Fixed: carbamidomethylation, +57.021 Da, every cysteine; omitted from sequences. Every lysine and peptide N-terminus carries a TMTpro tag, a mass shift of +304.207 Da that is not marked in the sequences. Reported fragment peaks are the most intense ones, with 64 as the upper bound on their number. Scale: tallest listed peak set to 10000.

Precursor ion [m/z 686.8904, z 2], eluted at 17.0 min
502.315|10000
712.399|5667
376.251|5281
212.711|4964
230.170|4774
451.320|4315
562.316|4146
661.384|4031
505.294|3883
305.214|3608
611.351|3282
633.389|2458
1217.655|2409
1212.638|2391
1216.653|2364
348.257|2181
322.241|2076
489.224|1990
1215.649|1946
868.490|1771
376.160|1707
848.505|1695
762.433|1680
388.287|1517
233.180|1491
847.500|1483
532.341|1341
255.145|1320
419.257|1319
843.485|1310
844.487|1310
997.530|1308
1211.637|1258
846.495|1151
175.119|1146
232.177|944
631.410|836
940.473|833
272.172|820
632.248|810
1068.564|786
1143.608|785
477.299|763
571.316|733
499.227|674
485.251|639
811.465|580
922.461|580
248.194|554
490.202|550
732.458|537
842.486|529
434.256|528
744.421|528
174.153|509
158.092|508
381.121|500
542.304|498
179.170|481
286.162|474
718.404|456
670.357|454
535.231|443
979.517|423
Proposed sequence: AEGVTCK
Certainty: high, 99%
Runners-up: none in contention
Chemical formula: C46[13C]14H103N11[15N]4O18S | Monoisotopic mass: 1371.7677 Da | Matched intensity: 41% | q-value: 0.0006 | Taxon: Rattus norvegicus | Neutral mass: 1371.766 Da | Order taken from the database: none
Matched peaks: 712.399 y3, 376.251 b1, 451.320 y1, 562.316 b3, 661.384 b4, 505.294 b2, 305.214 tag ion, 611.351 y2, 633.389 a4, 348.257 a1, 868.490 y5, 762.433 b5, 997.530 y6, 477.299 a2, 811.465 y4, 922.461 b6, 744.421 b5-H2O, 979.517 y6-H2O

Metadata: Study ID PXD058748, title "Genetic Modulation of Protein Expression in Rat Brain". The biological material was derived from Rattus norvegicus. The sample: material: whole brain. Protein digestion was performed with trypsin. Which instrument and fragmentation? Orbitrap Fusion and HCD.